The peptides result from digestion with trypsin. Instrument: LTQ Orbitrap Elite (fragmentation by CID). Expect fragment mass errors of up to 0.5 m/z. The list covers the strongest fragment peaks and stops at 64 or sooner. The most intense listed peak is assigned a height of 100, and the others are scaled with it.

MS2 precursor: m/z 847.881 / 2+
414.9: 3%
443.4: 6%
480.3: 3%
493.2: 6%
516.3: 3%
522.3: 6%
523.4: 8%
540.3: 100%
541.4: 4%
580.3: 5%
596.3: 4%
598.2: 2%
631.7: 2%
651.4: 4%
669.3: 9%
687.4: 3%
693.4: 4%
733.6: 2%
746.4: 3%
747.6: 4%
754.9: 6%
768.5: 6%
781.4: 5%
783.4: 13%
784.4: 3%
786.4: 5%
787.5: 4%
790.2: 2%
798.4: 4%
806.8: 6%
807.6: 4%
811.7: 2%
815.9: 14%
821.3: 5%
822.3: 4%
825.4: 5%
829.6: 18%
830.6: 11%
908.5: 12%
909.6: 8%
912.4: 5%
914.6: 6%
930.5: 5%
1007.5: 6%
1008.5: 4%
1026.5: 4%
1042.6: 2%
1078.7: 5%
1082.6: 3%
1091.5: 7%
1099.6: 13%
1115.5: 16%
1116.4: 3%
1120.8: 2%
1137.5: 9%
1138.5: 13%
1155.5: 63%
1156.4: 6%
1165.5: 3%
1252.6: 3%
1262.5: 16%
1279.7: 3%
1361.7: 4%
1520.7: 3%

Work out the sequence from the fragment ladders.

The neutral mass is 1693.747 Da for the 2+ precursor at m/z 847.881.

The y-ion series, read from the C-terminus, with a start of 19.018 (water plus a proton):
y? 443.4: +424.4 = unidentified residues
y? 540.3: +96.9 = P
y? 669.3: +129.0 = E
y? 783.4: +114.1 = N
y? 914.6: +131.2 = M
y? 1042.6: +128.0 = K/Q
y? 1099.6: +57.0 = G
y? 1262.5: +162.9 = Y
y? 1361.7: +99.2 = V
Delta (MH+ - last y): 333.1 = a gap, perhaps F + W, or M(+15.99) + W

b ladder from the N-terminus, baseline proton = 1.007:
b? 596.3: +595.3 = unidentified residues
b? 781.4: +185.1 = a gap, perhaps A + N, or G + K/Q
b? 912.4: +131.0 = M
b? 1026.5: +114.1 = N
b? 1155.5: +129.0 = E
b? 1252.6: +97.1 = P
b? 1520.7: +268.1 = a gap, perhaps H + M
The last b ion falls 156.0 short of MH+ minus water, which corresponds to R

Partial sequence: [333.1]VYG(K/Q)MNEP[268.1]R.

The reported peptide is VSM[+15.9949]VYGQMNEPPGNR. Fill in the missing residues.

333.1 Da is VSM[+15.9949], whose residues add up to 333.136.
268.1 Da is PGN, whose residues add up to 268.117.
Calculated mass 1693.755 Da; observed 1693.747 Da.

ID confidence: confident
Assigned peaks:
443.4 y4
523.4 y5-NH3
540.3 y5
541.4 y5 13C
596.3 b5
651.4 y6-H2O
669.3 y6
754.9 y13^2
781.4 b7
783.4 y7
784.4 y7 13C
798.4 y14^2
912.4 b8
914.6 y8
1026.5 b9
1042.6 y9
1099.6 y10
1137.5 b10-H2O
1138.5 b10-NH3
1155.5 b10
1156.4 b10 13C
1252.6 b11
1262.5 y11
1361.7 y12
1520.7 b14